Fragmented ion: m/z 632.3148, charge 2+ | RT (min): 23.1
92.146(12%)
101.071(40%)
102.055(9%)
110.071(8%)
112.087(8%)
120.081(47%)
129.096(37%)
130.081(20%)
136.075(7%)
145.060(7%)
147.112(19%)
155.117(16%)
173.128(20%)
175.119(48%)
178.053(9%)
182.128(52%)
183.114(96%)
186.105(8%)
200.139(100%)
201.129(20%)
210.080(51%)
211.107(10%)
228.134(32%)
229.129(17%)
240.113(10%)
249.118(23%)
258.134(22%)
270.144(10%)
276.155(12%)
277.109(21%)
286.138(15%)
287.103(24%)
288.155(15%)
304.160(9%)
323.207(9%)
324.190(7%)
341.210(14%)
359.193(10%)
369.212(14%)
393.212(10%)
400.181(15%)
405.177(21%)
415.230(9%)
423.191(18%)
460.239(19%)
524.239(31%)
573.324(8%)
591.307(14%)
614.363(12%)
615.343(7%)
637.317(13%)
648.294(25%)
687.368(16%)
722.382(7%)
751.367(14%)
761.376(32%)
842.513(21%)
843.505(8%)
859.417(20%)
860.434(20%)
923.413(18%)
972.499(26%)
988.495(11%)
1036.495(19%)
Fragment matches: 147.11 = y1, 276.16 = y2, 423.19 = y3, 524.24 = y4, 637.32 = y5, 751.37 = y6, 923.41 = y7, 1036.50 = y8, 228.13 = b2, 359.19 = y3-CH4SO, 405.18 = y3-H2O, 460.24 = y4-CH4SO, 573.32 = y5-CH4SO, 687.37 = y6-CH4SO, 859.42 = y7-CH4SO, 972.50 = y8-CH4SO, 211.11 = b2-NH3, 323.21 = b3-H2O, 324.19 = b3-NH3, 722.38 = b6-H2O, 101.07 = a1, 200.14 = a2, 400.18 = int LD[Carbamidomethyl]N, 102.06 = E immonium
First choice: QVLD[Carbamidomethyl]NLTM[Oxidation]EK
Certainty: 0.90
PTMs: carbamidomethylation on D4 and oxidation on M8; Molecular formula: C52H90N14O20S; Mass error: -2.1 ppm; Bonds covered: 8 of 9; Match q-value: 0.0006; Source protein: Keratin, type I cytoskeletal 9 (KRT9, P35527); Location: 262-271; Species: Homo sapiens; Measured neutral mass: 1262.615 Da; Stretches of unproven order: Q1-V2

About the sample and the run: Sample organism: Mus musculus. Experimental condition: extract: anti-Kv1.2 immunoprecipitate (CHAPS-solubilised). The peptides come from proteins digested with trypsin. The mass spectrometer used for acquisition was Q Exactive.